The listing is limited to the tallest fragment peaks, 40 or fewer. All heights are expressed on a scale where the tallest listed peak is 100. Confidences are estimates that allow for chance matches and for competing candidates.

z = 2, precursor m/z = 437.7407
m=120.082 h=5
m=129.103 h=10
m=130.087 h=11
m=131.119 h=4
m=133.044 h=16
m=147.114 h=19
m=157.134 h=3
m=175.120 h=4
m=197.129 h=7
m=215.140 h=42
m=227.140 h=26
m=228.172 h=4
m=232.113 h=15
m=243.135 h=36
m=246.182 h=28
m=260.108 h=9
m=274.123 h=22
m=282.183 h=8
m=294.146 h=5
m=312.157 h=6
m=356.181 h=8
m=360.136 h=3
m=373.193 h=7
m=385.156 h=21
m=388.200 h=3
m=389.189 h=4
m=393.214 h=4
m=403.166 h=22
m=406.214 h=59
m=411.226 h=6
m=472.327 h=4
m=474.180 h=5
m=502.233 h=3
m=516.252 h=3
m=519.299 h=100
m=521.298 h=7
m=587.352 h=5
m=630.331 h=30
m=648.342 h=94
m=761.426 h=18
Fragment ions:
147.114 y1
246.182 y2
406.214 y3
519.299 y4
648.342 y5
761.426 y6
227.140 b2
356.181 b3
129.103 y1-H2O
130.087 y1-NH3
228.172 y2-H2O
388.200 y3-H2O
389.189 y3-NH3
630.331 y5-H2O
215.140 int LE-CO
232.113 int C[Carbamidomethyl]V-CO
243.135 int LE
260.108 int C[Carbamidomethyl]V
274.123 int IC[Carbamidomethyl]
373.193 int IC[Carbamidomethyl]V
385.156 int EIC[Carbamidomethyl]-H2O
403.166 int EIC[Carbamidomethyl]
502.233 int EIC[Carbamidomethyl]V
516.252 int LEIC[Carbamidomethyl]
133.044 Imm-C(cam)
Putative peptide: [Acetyl]-ALEIC[Carbamidomethyl]VK (very strong)
Mods: acetylation on the N-terminus and carbamidomethylation on C5
Elemental formula: C38H67N9O12S
Monoisotopic mass: 873.4630 Da
Error: +4.4 ppm
Bonds covered: 6 of 6
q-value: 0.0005
Precursor neutral mass: 873.467 Da

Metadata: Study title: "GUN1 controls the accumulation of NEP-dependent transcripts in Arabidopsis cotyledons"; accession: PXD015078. The sample analysed here came from Arabidopsis thaliana. Cleavage enzyme: trypsin. The peptides were measured on Q Exactive.